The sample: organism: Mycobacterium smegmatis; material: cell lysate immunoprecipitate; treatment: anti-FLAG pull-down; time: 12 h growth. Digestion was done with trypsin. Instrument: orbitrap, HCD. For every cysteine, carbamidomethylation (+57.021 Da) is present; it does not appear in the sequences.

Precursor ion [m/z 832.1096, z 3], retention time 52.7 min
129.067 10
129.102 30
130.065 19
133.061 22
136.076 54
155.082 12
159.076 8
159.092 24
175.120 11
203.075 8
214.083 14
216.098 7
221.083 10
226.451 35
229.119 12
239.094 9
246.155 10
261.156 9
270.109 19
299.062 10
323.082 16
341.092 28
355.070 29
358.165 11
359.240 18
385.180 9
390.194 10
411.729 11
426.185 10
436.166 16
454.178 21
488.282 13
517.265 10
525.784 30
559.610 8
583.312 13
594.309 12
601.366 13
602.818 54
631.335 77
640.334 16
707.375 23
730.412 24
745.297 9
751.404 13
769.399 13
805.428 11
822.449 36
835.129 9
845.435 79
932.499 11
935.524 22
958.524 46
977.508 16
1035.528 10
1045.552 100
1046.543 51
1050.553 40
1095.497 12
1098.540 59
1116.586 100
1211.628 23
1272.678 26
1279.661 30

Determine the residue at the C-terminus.
Arginine, written R.

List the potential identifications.
IPALQNNALDATGVASLDELEIAR
Match probability: 99%

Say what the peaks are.
y10: 1116.586
y9: 1045.552
y7: 845.435
y8: 958.524
b10: 1050.553
b8: 822.449
b13: 1279.661
y12: 1272.678
y6: 730.412
b9: 935.524
y3: 359.240
y19-H2O(2+): 977.508
y4: 488.282
y5: 601.366
b7: 751.404
internal-LD: 229.119
b8-NH3: 805.428
y1: 175.120
y2: 246.155
internal-TG: 159.076

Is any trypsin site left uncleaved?
Missed cleavages: none.

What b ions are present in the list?
b7, b8, b9, b10 and b13.